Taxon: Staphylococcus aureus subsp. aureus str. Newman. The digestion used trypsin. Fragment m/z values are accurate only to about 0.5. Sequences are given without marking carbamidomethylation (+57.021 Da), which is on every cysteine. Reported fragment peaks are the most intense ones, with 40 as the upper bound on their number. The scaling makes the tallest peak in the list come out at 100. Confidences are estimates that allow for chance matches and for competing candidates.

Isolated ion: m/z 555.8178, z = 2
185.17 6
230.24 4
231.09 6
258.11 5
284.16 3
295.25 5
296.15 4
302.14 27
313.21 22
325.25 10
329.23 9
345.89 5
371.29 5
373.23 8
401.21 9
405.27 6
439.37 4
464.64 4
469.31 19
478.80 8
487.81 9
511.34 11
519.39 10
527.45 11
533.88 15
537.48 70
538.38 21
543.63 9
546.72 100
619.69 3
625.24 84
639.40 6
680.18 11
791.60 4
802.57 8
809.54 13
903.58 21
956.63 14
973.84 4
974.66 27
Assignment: K[+8.0142]ATYTVHFK[+8.0142]
How sure: almost certain, 99%
Elemental formula: C40[13C]12H79N9[15N]4O13; Theoretical neutral mass: 1109.6204 Da; Error: +0.6 ppm; Bond coverage: 8 of 8; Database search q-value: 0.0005; Protein: 65 kDa membrane protein (NWMN_1872, A6QIG2); Residues whose order the peaks leave open: none
Marked peaks: 546.72 (parent-H2O^2+); 974.66 (y8); 302.14 (y2); 538.38 (y4); 903.58 (y7); 956.63 (b8); 809.54 (b7); 487.81 (y8^2+); 802.57 (y6); 478.80 (b8^2+ or y8-H2O^2+); 405.27 (b7^2+); 639.40 (y5); 439.37 (y3); 791.60 (b7-H2O)